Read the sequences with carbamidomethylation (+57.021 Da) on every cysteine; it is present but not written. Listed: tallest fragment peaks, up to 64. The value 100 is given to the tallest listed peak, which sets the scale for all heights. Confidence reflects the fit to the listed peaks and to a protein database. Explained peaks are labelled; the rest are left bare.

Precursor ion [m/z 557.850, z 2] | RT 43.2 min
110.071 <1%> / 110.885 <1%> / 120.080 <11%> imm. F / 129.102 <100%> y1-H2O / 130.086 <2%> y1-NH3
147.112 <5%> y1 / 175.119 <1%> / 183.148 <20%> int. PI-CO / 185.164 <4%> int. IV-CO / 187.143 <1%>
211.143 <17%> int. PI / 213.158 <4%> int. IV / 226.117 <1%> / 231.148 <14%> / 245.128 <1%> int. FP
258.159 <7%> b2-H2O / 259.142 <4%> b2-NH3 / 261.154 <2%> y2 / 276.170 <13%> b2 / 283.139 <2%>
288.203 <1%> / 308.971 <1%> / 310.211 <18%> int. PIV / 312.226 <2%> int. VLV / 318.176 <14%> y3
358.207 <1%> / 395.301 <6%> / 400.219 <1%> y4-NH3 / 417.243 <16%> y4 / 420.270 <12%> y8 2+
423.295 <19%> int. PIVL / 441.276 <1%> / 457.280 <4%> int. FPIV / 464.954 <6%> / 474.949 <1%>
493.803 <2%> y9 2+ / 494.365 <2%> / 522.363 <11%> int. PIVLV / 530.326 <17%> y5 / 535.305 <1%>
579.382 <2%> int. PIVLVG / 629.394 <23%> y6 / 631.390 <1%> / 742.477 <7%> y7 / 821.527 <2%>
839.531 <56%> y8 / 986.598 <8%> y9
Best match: KFPIVLVGNK
Probability: 99%
Close rivals: none in contention
Modifications: none; Molecular formula: C54H91N13O12; Calculated mass: 1113.6910 Da; Matched intensity: 90%; Bond coverage: 9 of 9; Protein: GTP-binding protein Di-Ras3 (DIRAS3, O95661); Location: 144-153; Organism: Homo sapiens; Observed mass: 1113.685 Da; Residues whose order the peaks leave open: none

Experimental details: Organism(s): Homo sapiens. The technique used to fragment the peptides was HCD.